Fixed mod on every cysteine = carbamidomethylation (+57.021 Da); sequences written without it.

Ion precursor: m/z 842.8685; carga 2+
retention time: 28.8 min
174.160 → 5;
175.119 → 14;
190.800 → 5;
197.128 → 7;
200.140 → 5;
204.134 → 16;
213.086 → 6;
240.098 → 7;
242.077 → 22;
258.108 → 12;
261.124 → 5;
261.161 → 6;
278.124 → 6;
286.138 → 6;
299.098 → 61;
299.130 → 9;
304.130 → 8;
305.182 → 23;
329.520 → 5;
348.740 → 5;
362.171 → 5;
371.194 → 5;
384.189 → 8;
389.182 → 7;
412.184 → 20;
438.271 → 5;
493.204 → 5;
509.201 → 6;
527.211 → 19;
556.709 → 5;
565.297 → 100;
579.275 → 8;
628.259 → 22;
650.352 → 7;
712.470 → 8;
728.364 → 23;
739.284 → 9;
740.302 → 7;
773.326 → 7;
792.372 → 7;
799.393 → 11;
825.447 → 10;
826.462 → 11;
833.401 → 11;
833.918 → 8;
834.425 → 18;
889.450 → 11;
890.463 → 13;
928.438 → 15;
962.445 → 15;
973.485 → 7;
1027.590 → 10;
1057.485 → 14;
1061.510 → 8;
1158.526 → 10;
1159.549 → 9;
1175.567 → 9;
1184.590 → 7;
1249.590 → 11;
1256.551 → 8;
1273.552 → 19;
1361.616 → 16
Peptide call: SN[Ammonia-loss]GGLDTEEAYPYTGK (confidence 70%)
Fragment assignments: 204.134 -> y_2, 242.077 -> b_3, 261.124 -> YP internal, 286.138 -> GLD internal, 299.098 -> b_4, 305.182 -> y_3, 362.171 -> PYT internal, 384.189 -> a_5, 412.184 -> b_5, 509.201 -> b_6-18, 527.211 -> b_6, 565.297 -> y_5, 628.259 -> b_7, 728.364 -> y_6, 739.284 -> b_8-18, 799.393 -> y_7, 928.438 -> y_8, 1057.485 -> y_9, 1158.526 -> y_10, 1256.551 -> y_11-17, 1273.552 -> y_11

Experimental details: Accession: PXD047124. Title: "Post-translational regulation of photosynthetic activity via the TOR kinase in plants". Organism: Nicotiana benthamiana. Recorded for this sample: material: leaf; treatment: biotin labelling; time: 30 min; extract: streptavidin enrichment of biotinylated proteins. Proteolysis: trypsin. Note that the data were acquired on Q Exactive with HCD fragmentation.